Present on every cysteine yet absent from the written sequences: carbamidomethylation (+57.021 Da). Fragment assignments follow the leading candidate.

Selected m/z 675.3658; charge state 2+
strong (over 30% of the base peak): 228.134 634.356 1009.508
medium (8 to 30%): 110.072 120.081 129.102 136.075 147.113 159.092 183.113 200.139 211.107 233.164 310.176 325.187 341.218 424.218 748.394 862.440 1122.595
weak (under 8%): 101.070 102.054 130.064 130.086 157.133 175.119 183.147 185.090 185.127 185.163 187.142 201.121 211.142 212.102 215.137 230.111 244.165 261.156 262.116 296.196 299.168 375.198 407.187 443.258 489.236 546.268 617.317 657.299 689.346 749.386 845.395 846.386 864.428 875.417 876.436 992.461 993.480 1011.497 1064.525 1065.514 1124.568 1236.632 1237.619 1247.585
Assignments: 120.081 imm(F) | 129.102 y1-H2O | 130.086 y1-NH3 | 136.075 imm(Y) | 147.113 y1 | 183.147 int. PL-CO | 200.139 a2 | 211.107 b2-NH3 | 211.142 int. PL | 212.102 int. NP | 228.134 b2 | 310.176 y2 | 325.187 int. NPL | 341.218 b3 | 424.218 y3 | 634.356 y5 | 748.394 y6 | 862.440 y7 | 1009.508 y8 | 1122.595 y9 | 1236.632 y10
Candidate: INIFNNPLNYK (almost certain)
Calculated monoisotopic mass: 1348.7139 Da; Explained intensity: 67%; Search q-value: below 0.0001; Protein's organism: Nasonia vitripennis

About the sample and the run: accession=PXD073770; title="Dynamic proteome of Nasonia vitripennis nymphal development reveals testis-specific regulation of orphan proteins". Species of origin: Nasonia vitripennis. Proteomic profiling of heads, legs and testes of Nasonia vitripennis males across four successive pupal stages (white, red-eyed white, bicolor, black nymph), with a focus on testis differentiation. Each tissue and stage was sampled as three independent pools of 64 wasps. Protein digestion was performed with trypsin. Instrument: Q Exactive HF.